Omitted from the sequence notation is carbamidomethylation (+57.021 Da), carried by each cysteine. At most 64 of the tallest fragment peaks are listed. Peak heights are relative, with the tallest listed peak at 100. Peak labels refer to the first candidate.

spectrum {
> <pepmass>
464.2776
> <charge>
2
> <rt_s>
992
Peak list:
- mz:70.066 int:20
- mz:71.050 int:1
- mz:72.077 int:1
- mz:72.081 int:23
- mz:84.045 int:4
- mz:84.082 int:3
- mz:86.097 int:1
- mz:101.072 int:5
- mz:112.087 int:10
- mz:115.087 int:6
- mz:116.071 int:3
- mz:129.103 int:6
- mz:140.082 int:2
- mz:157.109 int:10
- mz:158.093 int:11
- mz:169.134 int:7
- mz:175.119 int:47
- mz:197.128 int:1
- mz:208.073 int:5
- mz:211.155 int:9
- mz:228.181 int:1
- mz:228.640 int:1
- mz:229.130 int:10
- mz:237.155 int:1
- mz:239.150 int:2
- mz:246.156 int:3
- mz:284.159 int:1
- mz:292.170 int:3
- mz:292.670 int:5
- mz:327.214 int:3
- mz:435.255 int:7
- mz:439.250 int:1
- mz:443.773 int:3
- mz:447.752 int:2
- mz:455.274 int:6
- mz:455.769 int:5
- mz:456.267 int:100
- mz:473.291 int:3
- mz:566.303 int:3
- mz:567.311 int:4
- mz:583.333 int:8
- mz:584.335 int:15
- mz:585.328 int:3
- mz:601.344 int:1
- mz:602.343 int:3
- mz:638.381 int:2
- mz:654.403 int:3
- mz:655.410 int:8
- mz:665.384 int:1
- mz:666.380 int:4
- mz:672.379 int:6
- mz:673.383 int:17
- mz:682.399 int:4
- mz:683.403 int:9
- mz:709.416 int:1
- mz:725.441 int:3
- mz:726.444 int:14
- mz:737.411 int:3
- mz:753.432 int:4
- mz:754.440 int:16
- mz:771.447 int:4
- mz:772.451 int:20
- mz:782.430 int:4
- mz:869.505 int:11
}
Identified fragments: 72.08 -> imm. V; 84.05 -> imm. Q-NH3; 101.07 -> imm. Q; 112.09 -> imm. R-NH3; 157.11 -> y1-H2O; 158.09 -> y1-NH3; 175.12 -> y1; 228.18 -> a2; 229.13 -> y2-NH3; 239.15 -> b2-NH3; 246.16 -> y2; 292.17 -> b5++; 327.21 -> b3; 455.27 -> b4; 455.77 -> precursor-NH3++; 566.30 -> b5-NH3; 583.33 -> b5; 601.34 -> y5; 654.40 -> a6; 672.38 -> y6; 682.40 -> b6; 725.44 -> a7; 753.43 -> b7; 771.45 -> y7
Candidate: RVAQQVAR
Conf.: 99%
Close rivals: none in contention
Modified residues: none
Molecular formula: C38H70N16O11
Calculated monoisotopic mass: 926.5410 Da
Precursor error: -0.4 ppm
Observed mass: 926.541 Da
Residues the ladder does not order: none

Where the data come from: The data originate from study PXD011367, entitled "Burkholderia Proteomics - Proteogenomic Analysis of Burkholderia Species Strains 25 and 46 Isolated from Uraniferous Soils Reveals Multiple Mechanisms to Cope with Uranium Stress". Sampled organism(s): Burkholderia sp. H5.7(2011). The peptides result from digestion with trypsin. MS/MS acquired on Q Exactive.